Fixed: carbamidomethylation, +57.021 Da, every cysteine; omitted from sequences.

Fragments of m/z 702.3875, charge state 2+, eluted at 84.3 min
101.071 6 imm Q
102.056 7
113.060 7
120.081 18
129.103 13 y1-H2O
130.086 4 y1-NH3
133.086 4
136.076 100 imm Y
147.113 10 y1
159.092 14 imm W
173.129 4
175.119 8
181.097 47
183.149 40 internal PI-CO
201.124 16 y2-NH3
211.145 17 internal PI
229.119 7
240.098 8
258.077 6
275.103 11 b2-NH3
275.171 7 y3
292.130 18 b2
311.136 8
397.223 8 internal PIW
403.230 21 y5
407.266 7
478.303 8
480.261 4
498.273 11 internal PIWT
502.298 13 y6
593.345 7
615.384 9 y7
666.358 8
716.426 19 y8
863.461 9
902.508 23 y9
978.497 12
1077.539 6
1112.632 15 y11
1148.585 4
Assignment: YQPIWTLVGAGAK
Estimated probability: 99%
Mods: none; Formula: C67H102N16O17; Share of listed intensity explained: 67%; Cleavages seen: 8 of 12; Protein match: Sulfide:quinone oxidoreductase, mitochondrial (SQOR, Q9Y6N5); Residues: 82-94; Taxon: Homo sapiens; Order not shown by the fragments: Y1-Q2, P3-I4, G9-A10, G11-A12

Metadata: Species sampled: Homo sapiens. The study characterises protein phosphorylation changes in human primary macrophages infected with influenza A virus (H3N2 Udorn) for 6 hours, compared with uninfected cells. Digested lysates were fractionated by strong cation exchange, and the fractions were phosphopeptide-enriched and analysed by LC-MS/MS. Sample details: material: primary macrophages; treatment: influenza A virus infection (H3N2 Udorn); time: 6 h; extract: phosphopeptide enrichment (iron affinity); method: Q Exactive positive DDA top10 HCD, 110 min gradient. Fragmentation | HCD.